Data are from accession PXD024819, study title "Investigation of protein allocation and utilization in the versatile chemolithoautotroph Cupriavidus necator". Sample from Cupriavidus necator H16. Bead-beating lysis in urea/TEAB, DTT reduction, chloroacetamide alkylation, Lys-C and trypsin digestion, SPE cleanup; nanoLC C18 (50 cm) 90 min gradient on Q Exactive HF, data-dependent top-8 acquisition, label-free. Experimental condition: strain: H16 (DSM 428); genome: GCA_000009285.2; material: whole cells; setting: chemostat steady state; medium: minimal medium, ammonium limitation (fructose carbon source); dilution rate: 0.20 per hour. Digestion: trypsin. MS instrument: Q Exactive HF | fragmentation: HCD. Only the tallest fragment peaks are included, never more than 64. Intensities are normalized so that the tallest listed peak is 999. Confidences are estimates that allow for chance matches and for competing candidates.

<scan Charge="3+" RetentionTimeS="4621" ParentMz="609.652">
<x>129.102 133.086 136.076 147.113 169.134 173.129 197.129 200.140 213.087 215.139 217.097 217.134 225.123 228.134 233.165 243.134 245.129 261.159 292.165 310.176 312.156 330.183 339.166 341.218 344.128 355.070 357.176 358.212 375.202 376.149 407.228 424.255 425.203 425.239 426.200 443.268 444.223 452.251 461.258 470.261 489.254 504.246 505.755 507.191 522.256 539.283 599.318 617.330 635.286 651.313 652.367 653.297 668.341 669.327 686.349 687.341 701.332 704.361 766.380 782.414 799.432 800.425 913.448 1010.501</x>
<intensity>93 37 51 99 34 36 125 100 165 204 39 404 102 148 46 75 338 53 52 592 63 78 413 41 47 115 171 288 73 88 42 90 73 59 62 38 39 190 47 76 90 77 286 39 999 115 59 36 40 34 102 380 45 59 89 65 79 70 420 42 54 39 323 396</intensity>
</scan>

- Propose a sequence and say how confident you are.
  ELNLFSLPFLMPDYK [very high, 99%]

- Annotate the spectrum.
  {"y1-H2O": 129.102, "Imm-Y": 136.076, "y1": 147.113, "internal LN-CO": 200.140, "internal PD": 213.087, "a2": 215.139, "internal PF-CO": 217.134, "b2-H2O": 225.123, "internal LN": 228.134, "internal LF-CO": 233.165, "b2": 243.134, "internal PF": 245.129, "internal LF": 261.159, "y2-H2O": 292.165, "y2": 310.176, "b3-H2O": 339.166, "internal LNL": 341.218, "internal MPD": 344.128, "b3": 357.176, "internal LPF": 358.212, "internal NLF": 375.202, "internal PDY": 376.149, "y3": 425.203, "b4-H2O": 452.251, "b4": 470.261, "internal PFLM": 489.254, "y4-H2O": 504.246, "y8²⁺": 505.755, "internal MPDY": 507.191, "y4": 522.256, "b5-H2O": 599.318, "b5": 617.330, "y5-H2O": 635.286, "y5": 653.297, "b6-H2O": 686.349, "b6-NH3": 687.341, "internal PFLMPD": 701.332, "b6": 704.361, "y6": 766.380, "b7-H2O": 799.432, "b7-NH3": 800.425, "y7": 913.448, "y8": 1010.501}

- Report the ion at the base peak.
  The ion at m/z 522.256 is y4, corresponding to the last 4 residues (PDYK), charge 1+.

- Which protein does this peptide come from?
  DctP family TRAP transporter solute-binding subunit (H16_A1328, Q0KC03), residues 107 to 121.

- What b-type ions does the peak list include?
  b2, b3, b4, b5 and b6.

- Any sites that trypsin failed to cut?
  No.